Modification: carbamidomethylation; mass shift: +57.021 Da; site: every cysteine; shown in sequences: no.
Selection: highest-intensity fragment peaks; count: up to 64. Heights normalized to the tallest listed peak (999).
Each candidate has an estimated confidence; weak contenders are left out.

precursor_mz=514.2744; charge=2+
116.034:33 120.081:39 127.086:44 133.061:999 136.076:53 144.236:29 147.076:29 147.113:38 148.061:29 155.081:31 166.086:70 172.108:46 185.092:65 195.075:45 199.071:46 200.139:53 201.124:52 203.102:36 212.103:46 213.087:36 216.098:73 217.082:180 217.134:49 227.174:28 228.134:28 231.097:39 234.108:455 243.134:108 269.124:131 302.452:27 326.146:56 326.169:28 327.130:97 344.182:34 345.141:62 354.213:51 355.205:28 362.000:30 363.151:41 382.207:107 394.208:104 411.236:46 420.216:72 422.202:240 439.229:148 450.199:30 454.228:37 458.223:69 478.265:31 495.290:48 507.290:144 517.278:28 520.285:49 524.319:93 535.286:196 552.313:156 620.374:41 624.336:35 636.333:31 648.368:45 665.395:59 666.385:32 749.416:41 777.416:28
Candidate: LGPGNIIETN - very strong
Modified residues: none
Molecular formula: C44H74N12O16
Calculated mass: 1026.5346 Da
Bonds covered: 5 of 9
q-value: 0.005
Measured neutral mass: 1026.534 Da
Peptide ends: one end was not made by the enzyme
Matched peaks: 133.061 y1 | 234.108 y2 | 363.151 y3 | 439.229 b5 | 552.313 b6 | 665.395 b7 | 116.034 y1-17 | 216.098 y2-18 | 217.082 y2-17 | 345.141 y3-18 | 458.223 y4-18 | 422.202 b5-17 | 535.286 b6-17 | 648.368 b7-17 | 777.416 b8-17 | 411.236 a5 | 524.319 a6 | 127.086 GP-28 internal | 155.081 GP internal | 200.139 NI-28 internal | 203.102 ET-28 internal | 212.103 GPG internal | 213.087 ET-18 internal | 227.174 II internal | 228.134 NI internal | 231.097 ET internal | 243.134 IE internal | 269.124 PGN internal | 326.146 GPGN internal | 326.169 IET-18 internal | 344.182 IET internal | 382.207 PGNI internal | 495.290 PGNII internal | 624.336 PGNIIE internal

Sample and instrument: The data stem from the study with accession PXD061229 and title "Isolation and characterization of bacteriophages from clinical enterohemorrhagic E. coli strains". Conditions of this sample: organism: Escherichia phage; strain: phi346; material: CsCl-purified phage particles; shiga toxin gene: stx2a present. Protease for the digest: trypsin. MS instrument: Orbitrap Fusion Lumos | fragmentation: HCD.